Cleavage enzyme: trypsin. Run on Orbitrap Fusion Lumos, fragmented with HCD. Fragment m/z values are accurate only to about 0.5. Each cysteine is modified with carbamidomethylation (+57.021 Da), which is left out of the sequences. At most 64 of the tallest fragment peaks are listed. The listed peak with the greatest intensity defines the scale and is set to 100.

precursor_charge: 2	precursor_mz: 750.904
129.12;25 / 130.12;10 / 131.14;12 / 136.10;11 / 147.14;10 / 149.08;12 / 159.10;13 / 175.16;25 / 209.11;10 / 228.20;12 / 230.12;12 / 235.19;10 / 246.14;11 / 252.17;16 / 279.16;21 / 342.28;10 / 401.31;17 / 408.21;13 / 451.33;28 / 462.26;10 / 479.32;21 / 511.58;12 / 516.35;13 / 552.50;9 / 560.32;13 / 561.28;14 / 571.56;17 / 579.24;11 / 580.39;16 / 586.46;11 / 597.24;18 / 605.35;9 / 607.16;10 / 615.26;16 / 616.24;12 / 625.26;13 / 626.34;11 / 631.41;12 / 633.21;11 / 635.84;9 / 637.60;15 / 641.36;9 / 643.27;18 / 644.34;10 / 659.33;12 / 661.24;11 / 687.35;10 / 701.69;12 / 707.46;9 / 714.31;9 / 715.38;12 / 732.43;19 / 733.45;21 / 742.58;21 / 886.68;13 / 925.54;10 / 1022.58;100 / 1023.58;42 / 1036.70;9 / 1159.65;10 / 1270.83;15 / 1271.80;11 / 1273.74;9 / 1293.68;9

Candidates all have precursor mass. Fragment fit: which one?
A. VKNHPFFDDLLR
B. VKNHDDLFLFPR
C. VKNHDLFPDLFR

Choice A (VKNHPFFDDLLR). Matched ions (b and y): 16 for A, 12 for B and 12 for C.

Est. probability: 99%
Labelled peaks: {"y1": 175.16, "b2": 228.20, "b3": 342.28, "y3": 401.31, "a4": 451.33, "b4-NH3": 462.26, "b4": 479.32, "y4": 516.35, "y9²⁺": 580.39, "y5": 631.41, "y10²⁺": 637.60, "y11²⁺": 701.69, "y7": 925.54, "y8": 1022.58, "y8 iso1": 1023.58, "y9": 1159.65, "y10": 1273.74}